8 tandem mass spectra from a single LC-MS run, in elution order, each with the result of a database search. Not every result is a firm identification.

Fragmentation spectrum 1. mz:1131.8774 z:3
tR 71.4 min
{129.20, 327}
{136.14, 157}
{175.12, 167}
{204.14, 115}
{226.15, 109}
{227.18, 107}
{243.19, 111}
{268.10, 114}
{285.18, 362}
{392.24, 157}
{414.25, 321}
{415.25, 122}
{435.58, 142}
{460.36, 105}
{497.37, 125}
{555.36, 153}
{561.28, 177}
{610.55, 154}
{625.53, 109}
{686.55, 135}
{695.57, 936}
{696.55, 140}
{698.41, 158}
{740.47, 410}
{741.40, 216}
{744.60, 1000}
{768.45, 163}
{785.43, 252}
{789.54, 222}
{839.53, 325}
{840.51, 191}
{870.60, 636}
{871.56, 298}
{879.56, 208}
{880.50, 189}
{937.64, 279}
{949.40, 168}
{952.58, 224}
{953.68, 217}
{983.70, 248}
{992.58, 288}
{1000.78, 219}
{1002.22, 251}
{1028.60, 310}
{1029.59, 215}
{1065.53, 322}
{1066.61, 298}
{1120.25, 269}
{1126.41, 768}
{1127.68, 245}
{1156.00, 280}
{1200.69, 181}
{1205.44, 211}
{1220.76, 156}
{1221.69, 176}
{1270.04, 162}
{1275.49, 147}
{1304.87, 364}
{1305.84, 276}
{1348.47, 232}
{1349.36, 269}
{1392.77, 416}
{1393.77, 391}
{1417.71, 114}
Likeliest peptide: FHEFHSPALEDADFDN[Deamidated]KPMVLLVGQYSTGK (prob. 75%); or FHEFHSPALEDADFDNKPMVLLVGQYSTGK selected as M+1 (prob. 10%)
A deamidated peptide is hard to tell from a heavier isotope of the unmodified one.
Neutral mass: 3392.610 Da
Peak identities for the first candidate: 695.57 y19+++, 870.60 y24+++, 1392.77 y13+, 740.47 y7+, 1393.77 y13+ isotope, 1304.87 y24++, 285.18 b2+, 129.20 y1-H2O+, 839.53 y8+, 1065.53 y10+, 414.25 b3+, 992.58 b17-H2O++, 937.64 b16++, 785.43 b6+, 952.58 y9+, 741.40 y7+ isotope, 840.51 y8+ isotope, 561.28 b4+, 698.41 b5+, 392.24 y4+, 136.14 immonium Y, 555.36 y5+, 415.25 b3+ isotope, 204.14 y2+, 625.53 b16+++

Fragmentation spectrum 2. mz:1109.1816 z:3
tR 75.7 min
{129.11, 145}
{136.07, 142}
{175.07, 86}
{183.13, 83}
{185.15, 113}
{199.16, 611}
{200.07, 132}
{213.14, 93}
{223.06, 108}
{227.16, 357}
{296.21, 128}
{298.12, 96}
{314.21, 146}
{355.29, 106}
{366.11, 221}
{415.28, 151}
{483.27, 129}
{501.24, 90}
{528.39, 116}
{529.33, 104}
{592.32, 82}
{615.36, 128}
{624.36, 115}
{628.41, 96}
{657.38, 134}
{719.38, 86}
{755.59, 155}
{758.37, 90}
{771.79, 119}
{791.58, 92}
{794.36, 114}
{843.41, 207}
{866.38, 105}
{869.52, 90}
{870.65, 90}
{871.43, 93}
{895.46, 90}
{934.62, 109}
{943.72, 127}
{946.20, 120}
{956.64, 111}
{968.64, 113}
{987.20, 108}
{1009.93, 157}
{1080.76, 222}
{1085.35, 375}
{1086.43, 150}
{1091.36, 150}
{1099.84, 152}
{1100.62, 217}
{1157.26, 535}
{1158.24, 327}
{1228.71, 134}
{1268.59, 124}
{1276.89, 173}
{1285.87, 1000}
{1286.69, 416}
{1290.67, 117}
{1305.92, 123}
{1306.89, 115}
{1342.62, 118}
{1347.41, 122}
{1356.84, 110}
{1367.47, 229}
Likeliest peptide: LISYDYPSAVQSQTGEQDEQELWELHMK selected as M+1 (prob. 50%); or LISYDYPSAVQSQTGEQ[Deamidated]DEQELWELHMK (prob. 15%); or LISYDYPSAVQ[Deamidated]SQTGEQDEQELWELHMK (prob. 10%); or LISYDYPSAVQSQ[Deamidated]TGEQDEQELWELHMK (prob. 10%)
From protein: Centriole and centriolar satellite protein OFD1 (Ofd1, Q80Z25) | Protein's organism: Mus musculus | Neutral mass: 3324.523 Da (M+1 peak)
Peak identities for the first candidate: 1285.87 y22++, 199.16 a2+, 1085.35 y8+, 227.16 b2+, 1367.47 y23++, 843.41 y6+, 415.28 y3+, 1086.43 y8+ isotope, 314.21 b3+, 129.11 y1-H2O+, 136.07 immonium Y, 657.38 y5+, 296.21 b3-H2O+, 1342.62 y10+, 528.39 y4+, 956.64 y7+, 934.62 b17++, 870.65 b16++, 592.32 b5+

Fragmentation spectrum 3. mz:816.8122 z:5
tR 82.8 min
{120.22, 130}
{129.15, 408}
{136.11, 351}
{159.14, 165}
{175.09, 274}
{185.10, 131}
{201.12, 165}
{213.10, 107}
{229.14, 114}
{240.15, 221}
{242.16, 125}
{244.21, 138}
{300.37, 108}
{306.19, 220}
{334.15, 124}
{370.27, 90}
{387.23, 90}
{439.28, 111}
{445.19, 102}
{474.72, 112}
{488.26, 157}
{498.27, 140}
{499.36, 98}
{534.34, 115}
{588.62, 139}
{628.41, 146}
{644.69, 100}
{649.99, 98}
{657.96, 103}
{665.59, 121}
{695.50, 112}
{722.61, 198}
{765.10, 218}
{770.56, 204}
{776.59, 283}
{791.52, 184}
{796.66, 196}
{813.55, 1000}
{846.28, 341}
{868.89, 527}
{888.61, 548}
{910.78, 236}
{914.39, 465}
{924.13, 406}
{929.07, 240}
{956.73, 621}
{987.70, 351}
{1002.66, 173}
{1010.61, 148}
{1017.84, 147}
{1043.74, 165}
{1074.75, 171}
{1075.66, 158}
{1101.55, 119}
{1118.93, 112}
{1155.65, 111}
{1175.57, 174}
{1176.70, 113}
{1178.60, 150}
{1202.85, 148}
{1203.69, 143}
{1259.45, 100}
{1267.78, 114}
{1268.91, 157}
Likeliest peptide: EKEEPVVRETNEAIECHLSDLLQQLTSVNASKPSER selected as M+1 (prob. 60%); or EKEEPVVRETN[Deamidated]EAIECHLSDLLQQLTSVNASKPSER (prob. 20%)
Neutral mass: 4079.025 Da (M+1 peak)
Peak identities for the first candidate: 888.61 y8+, 987.70 y9+, 175.09 y1+, 929.07 b16++, 1175.57 y11+, 1074.75 y10+, 1043.74 y19++, 488.26 y4+, 1202.85 b21-H2O++, 498.27 b4-H2O+, 588.62 y11++, 1176.70 y11+ isotope, 695.50 b6-NH3+, 1259.45 b22-H2O++ or b34+++, 387.23 b3+, 370.27 b3-NH3+

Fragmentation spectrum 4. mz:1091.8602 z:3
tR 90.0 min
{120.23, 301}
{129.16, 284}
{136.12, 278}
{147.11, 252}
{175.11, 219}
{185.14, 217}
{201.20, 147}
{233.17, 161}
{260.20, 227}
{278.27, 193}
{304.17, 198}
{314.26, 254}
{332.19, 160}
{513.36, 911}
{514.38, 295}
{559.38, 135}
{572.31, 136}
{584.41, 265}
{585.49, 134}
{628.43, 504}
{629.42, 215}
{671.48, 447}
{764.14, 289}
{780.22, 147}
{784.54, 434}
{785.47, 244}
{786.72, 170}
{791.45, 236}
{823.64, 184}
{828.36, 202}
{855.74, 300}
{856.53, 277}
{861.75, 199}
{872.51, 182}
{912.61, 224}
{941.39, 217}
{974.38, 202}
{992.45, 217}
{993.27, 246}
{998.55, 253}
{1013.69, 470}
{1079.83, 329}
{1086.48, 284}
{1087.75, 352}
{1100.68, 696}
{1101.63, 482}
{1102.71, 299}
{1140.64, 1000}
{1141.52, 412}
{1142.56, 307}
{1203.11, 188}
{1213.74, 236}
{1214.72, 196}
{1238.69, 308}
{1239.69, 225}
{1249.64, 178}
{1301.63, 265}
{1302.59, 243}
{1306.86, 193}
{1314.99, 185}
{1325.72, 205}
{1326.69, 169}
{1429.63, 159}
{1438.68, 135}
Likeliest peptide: YRDLDSTFCSLGASDDPSELSTQLSAPGVLK selected as M+1 (prob. 99%)
Chemical formula: C140H222N36O52S | Share of listed intensity explained: 42% | From protein: Ras-associating and dilute domain-containing protein (Radil, Q69Z89) | Protein's organism: Mus musculus | Neutral mass: 3272.559 Da (M+1 peak) | Order not fixed by the main ion series: Y1-D5, S6-F8, C9-D16, P17-E19, P27-V29
Peak identities: 513.36 y5+, 1100.68 y11+, 1101.63 y11+ isotope, 1013.69 y10+, 671.48 y7+, 784.54 y8+, 120.23 immonium F, 514.38 y5+ isotope, 764.14 y15++, 129.16 y1-H2O+, 136.12 immonium Y, 584.41 y6+, 1301.63 b11+ or b24++, 998.55 b8+, 147.11 y1+, 785.47 y8+ isotope, 1213.74 y12+, 260.20 y2+, 912.61 y9+, 1214.72 y12+ isotope, 332.19 b5++, 1429.63 b13+ or b27++, 585.49 y6+ isotope

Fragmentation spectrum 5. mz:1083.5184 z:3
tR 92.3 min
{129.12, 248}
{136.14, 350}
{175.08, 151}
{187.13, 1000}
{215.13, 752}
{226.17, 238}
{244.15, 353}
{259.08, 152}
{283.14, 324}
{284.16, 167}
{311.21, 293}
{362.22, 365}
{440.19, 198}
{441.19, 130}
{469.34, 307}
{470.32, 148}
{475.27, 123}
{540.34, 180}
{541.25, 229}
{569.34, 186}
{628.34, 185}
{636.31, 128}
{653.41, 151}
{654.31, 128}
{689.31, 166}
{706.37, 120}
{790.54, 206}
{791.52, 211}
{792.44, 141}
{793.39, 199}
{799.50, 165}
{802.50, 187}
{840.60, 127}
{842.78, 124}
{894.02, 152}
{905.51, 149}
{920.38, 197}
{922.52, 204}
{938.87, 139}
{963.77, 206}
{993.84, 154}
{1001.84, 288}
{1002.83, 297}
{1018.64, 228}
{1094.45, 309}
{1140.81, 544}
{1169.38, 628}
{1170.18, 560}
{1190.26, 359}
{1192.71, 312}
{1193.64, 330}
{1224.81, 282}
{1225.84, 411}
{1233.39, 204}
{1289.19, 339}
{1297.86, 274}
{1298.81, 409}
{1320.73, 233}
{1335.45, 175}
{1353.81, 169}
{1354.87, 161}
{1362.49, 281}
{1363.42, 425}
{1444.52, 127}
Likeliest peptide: TIFYEEQGDYYNQYIQACLDHLAPKPK selected as M+1 (prob. 30%); or TIFYEEQGDYYN[Deamidated]QYIQACLDHLAPKPK (prob. 25%); or TIFYEEQGDYYNQ[Deamidated]YIQACLDHLAPKPK (prob. 20%); or TIFYEEQGDYYNQYIQ[Deamidated]ACLDHLAPKPK (prob. 5%)
Neutral mass: 3247.533 Da (M+1 peak)
Peak identities for the first candidate: 187.13 a2+, 215.13 b2+, 1169.38 y20++, 1140.81 y19++, 362.22 b3+, 244.15 y2+, 136.14 immonium Y, 1192.71 y11+, 469.34 y4+, 1001.84 y17++, 1362.49 y23++, 1297.86 y22++, 129.12 y1-H2O+, 226.17 y2-H2O+, 1320.73 y12+, 1018.64 y9+, 790.54 y7+, 1233.39 y21++, 920.38 y16++, 540.34 y5+, 653.41 y6+, 905.51 y8+, 636.31 b5-H2O+

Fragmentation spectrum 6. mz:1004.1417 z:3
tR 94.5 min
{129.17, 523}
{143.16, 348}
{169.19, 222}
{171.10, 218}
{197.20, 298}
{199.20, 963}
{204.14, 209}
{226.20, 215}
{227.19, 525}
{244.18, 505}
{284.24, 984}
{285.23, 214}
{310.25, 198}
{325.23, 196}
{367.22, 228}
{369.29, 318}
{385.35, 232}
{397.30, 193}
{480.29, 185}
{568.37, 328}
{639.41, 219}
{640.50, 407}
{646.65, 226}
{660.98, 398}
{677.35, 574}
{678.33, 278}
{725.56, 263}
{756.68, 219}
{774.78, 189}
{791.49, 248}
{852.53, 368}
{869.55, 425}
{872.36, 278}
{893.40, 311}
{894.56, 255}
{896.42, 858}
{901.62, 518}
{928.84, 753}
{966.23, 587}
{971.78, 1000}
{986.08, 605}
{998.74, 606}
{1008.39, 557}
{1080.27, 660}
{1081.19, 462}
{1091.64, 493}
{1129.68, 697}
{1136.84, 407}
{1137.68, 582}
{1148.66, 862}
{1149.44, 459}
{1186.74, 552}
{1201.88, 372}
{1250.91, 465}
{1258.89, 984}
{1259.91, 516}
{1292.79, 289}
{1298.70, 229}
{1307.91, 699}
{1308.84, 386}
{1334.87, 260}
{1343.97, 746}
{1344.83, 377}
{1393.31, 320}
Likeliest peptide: LLGLNELDDLLGKES[Phospho]PSKDSEPSCWGK (prob. 80%); or LLGLNELDDLLGKESPS[Phospho]KDSEPSCWGK (prob. 5%)
The site of the modification is ambiguous.
From protein: Plakophilin-4 (Pkp4, Q68FH0) | Protein's organism: Mus musculus | Neutral mass: 3009.403 Da
Peak identities for the first candidate: 971.78 prec-H3PO4+++, 284.24 b3+, 199.20 a2+, 928.84 y25+++ or b17-H2O++, 1307.91 y23++, 1129.68 y20++, 677.35 y6+, 1008.39 y9+, 227.19 b2+, 129.17 y1-H2O+, 901.62 y16++, 1250.91 y22++, 640.50 b6+, 660.98 y12++, 852.53 y16-H3PO4++, 893.40 y8+, 678.33 y6+ isotope, 872.36 y23+++, 725.56 a7+, 791.49 y21+++, 1298.70 y23-H2O++, 639.41 y17+++, 204.14 y2+, 397.30 b4+

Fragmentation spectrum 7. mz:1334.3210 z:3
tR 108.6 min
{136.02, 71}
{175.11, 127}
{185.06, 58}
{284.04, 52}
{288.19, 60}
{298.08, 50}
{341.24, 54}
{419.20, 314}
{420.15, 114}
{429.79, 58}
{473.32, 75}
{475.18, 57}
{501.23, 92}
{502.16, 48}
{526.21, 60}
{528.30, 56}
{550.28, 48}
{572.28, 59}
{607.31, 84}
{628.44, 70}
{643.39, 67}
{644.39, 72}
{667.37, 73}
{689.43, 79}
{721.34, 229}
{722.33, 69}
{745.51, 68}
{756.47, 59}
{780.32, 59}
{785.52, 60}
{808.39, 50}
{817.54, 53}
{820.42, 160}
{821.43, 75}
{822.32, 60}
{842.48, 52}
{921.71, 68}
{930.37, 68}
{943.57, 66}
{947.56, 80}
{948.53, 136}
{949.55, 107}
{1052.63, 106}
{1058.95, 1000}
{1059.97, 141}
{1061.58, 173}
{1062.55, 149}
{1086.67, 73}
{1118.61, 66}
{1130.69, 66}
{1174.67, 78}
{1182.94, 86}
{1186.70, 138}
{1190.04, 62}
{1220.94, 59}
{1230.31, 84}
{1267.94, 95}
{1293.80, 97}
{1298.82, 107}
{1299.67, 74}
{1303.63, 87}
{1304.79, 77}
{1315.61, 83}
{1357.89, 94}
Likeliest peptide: LAGGNDVGIFVSGVQAGSPADGQGIQEGDEILQVNGMPFR selected as M+1 (prob. 45%); or LAGGNDVGIFVSGVQAGSPADGQGIQ[Deamidated]EGDEILQVNGMPFR (prob. 15%); or LAGGNDVGIFVSGVQAGSPADGQ[Deamidated]GIQEGDEILQVNGMPFR (prob. 15%)
Neutral mass: 3999.941 Da (M+1 peak)
Peak identities for the first candidate: 419.20 y3+, 721.34 y6+, 1061.58 y9+, 820.42 y7+, 948.53 y8+, 175.11 y1+, 420.15 y3+ isotope, 1293.80 y25++, 1357.89 y26++, 1303.63 y11+, 607.31 y5+, 1174.67 y10+, 1304.79 y11+ isotope, 821.43 y7+ isotope, 667.37 b8-NH3+, 722.33 y6+ isotope, 930.37 y8-H2O+, 1130.69 b12+, 780.32 b9-NH3+, 185.06 b2+, 528.30 b6+, 550.28 y4+

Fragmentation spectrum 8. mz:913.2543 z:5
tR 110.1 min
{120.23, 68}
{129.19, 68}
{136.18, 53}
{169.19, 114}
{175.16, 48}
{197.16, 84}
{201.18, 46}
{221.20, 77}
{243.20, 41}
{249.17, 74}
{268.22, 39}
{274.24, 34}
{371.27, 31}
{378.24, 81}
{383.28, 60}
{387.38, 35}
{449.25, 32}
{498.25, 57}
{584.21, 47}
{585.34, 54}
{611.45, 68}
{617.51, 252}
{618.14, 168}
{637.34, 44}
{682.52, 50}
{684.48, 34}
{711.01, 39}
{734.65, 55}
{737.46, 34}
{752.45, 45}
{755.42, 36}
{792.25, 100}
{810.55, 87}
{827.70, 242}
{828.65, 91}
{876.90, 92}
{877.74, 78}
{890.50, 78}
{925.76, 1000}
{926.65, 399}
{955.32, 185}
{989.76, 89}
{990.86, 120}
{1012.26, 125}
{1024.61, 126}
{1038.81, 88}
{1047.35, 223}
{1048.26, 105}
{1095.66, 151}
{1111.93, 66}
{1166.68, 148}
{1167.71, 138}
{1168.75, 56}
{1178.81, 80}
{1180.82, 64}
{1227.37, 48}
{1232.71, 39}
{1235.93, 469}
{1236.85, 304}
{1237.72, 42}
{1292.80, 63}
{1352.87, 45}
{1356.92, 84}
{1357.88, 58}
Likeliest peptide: TFLQELERYKEDNIELAFDDLEPVADDSVAAVDQASHLVR selected as M+1 (prob. 35%); or TFLQELERYKEDN[Deamidated]IELAFDDLEPVADDSVAAVDQASHLVR (prob. 30%); or TFLQ[Deamidated]ELERYKEDNIELAFDDLEPVADDSVAAVDQASHLVR (prob. 15%)
Neutral mass: 4561.235 Da (M+1 peak)
Peak identities for the first candidate: 925.76 y18++ or y8+, 1235.93 b20++, 827.70 y16++, 1047.35 b17++, 955.32 b15++, 1095.66 y10+, 1166.68 y11+, 1167.71 y11+ isotope, 1024.61 y9+, 792.25 y15++, 876.90 y17++, 810.55 y7+, 1356.92 b22++, 890.50 b14++, 221.20 a2+, 249.17 b2+, 120.23 immonium F, 611.45 y5+, 734.65 y14++, 136.18 immonium Y, 682.52 y6+, 175.16 y1+, 1352.87 y13+, 387.38 y3+, 274.24 y2+

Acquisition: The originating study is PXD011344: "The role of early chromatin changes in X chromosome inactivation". The sample was sourced from Mus musculus. Recorded for this sample: strain: TX1072 female embryonic stem cell line or derived clone; material: embryonic stem cell nuclear extract; extract: anti-FLAG immunoprecipitation, on-bead digest. Digested with trypsin. The spectra come from Orbitrap Fusion, and fragmentation was by HCD. Fragments were measured at unit resolution, so match them within 0.5 m/z.